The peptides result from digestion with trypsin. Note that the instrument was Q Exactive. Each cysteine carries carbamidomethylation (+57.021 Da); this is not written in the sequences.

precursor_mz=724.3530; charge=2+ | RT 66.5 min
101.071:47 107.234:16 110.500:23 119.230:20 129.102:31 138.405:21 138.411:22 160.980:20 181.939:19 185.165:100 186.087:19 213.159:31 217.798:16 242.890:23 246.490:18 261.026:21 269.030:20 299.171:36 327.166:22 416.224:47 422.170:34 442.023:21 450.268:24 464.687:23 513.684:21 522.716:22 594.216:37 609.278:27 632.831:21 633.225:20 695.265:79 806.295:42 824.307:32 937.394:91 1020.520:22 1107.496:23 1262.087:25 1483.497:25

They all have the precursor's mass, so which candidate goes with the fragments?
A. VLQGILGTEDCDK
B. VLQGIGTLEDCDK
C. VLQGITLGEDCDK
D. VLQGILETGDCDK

Answer: D

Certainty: very likely
What each peak is: 185.165 [a2], 937.394 [y8], 695.265 [y6], 101.071 [imm. Q], 806.295 [y7-18], 594.216 [y5], 299.171 [internal LQG], 422.170 [y3], 824.307 [y7], 129.102 [y1-18], 213.159 [b2], 609.278 [y11-18^2], 1107.496 [y10], 186.087 [internal QG]